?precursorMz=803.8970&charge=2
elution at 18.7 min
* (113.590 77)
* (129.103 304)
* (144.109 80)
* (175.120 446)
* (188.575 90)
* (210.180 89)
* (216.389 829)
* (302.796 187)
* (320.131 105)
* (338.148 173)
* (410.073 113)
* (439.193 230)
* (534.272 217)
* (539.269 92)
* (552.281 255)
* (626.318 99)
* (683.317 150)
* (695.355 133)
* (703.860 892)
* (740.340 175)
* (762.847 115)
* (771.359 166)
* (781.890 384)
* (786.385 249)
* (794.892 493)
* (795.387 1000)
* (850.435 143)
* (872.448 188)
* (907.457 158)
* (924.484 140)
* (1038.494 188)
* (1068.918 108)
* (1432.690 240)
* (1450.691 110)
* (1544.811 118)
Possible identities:
* AEHTLMGPGGSTHRR (confidence 0.99)
PTMs: none; Formula: C65H107N25O21S; Calculated mass: 1605.7794 Da; Mass error: +0.0 ppm; Explained intensity: 61%; Precursor neutral mass: 1605.779 Da; Order taken from the database: A1-E2, P8-R14
Marked peaks: 175.12 [y1], 320.13 [b3-H2O], 338.15 [b3], 439.19 [b4], 534.27 [b5-H2O], 552.28 [b5], 626.32 [y12-H2O++], 683.32 [b6], 695.36 [y13-NH3++], 703.86 [y13++], 740.34 [b7], 794.89 [p-H2O++], 795.39 [p-NH3++], 850.44 [y8-NH3], 907.46 [y9-NH3], 924.48 [y9], 1038.49 [y10-NH3], 1432.69 [b14]

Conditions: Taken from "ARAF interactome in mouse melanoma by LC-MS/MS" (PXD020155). The sample originates from Mus musculus. Experimental condition: strain: NRAS-mutated mouse melanoma cells; material: cultured melanoma cells; medium: HAM F-12 with 10% fetal bovine serum; extract: anti-ARAF immunoprecipitation, on-bead tryptic digest. The proteins had been digested by trypsin. The measurements used Q Exactive HF-X as the mass spectrometer and HCD for fragmentation.